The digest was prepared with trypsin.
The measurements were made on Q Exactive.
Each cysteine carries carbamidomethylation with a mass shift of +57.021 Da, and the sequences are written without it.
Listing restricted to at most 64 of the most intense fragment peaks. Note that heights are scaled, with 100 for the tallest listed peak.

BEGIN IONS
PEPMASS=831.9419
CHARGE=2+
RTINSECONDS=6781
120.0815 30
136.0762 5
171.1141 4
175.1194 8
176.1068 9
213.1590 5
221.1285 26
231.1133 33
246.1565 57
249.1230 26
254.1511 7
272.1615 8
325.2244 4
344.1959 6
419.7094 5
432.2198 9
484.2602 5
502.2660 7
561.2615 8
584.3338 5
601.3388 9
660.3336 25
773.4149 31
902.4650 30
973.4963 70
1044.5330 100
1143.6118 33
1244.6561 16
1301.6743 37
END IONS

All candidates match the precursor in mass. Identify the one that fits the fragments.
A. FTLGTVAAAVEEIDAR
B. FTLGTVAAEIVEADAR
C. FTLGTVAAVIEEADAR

FTLGTVAAEIVEADAR, labeled B.

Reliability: 99%
Labelled peaks: 1044.5330 -> y10 | 973.4963 -> y9 | 246.1565 -> y2 | 1301.6743 -> y13 | 231.1133 -> b2-H2O | 1143.6118 -> y11 | 773.4149 -> y7 | 120.0815 -> imm F | 902.4650 -> y8 | 221.1285 -> a2 | 249.1230 -> b2 | 660.3336 -> y6 | 1244.6561 -> y12 | 601.3388 -> b6-H2O | 432.2198 -> y4 | 561.2615 -> y5 | 175.1194 -> y1 | 272.1615 -> int. TLG | 502.2660 -> b5-H2O | 254.1511 -> int. TLG-H2O | 344.1959 -> b3-H2O | 213.1590 -> int. IV | 171.1141 -> int. LG